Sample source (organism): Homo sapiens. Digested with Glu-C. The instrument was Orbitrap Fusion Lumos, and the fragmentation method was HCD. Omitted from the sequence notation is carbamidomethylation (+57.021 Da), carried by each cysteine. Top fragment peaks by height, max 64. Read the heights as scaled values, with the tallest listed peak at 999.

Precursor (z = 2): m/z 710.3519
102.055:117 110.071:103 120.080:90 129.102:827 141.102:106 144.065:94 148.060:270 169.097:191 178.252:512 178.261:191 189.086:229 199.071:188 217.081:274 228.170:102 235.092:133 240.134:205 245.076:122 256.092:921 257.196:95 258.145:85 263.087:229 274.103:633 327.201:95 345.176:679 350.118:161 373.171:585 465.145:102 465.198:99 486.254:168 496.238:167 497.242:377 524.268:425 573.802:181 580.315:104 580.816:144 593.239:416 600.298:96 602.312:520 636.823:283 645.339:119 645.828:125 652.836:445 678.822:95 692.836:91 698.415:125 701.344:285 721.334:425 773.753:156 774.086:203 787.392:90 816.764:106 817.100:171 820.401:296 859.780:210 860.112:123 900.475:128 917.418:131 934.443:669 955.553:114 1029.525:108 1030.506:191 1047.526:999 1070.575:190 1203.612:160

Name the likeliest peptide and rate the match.
DTGVLNVKKN(+0.98)SDE
Posterior probability: 99%

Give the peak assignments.
imm(E) 102.055, y1 148.060, a2 189.086, b2-H2O 199.071, b2 217.081, internal VK 228.170, internal TGV-H2O 240.134, y2-H2O 245.076, b3-H2O 256.092, internal KK 257.196, internal TGV 258.145, y2 263.087, b3 274.103, internal VLN 327.201, a4 345.176, y3 350.118, b4 373.171, y4 465.145, b5 486.254, y9^2+ 524.268, y10^2+ 573.802, y5 593.239, b6 600.298, y11^2+ 602.312, b12^2+ 636.823, y12^2+ 652.836, precursor-H2O^2+ 701.344, y6 721.334, y7 820.401, y8-NH3 917.418, y8 934.443, b9 955.553, y9-H2O 1029.525, y9-NH3 1030.506, y9 1047.526, b10 1070.575, y11 1203.612

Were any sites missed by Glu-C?
Zero missed sites.

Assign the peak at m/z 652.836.
The peak at m/z 652.836 is the ion y12^2+, which here means the last 12 residues (TGVLNVKKNSDE), charge 2+.

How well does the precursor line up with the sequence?
By calculation the m/z is 710.3517, which means an error of +0.2 ppm.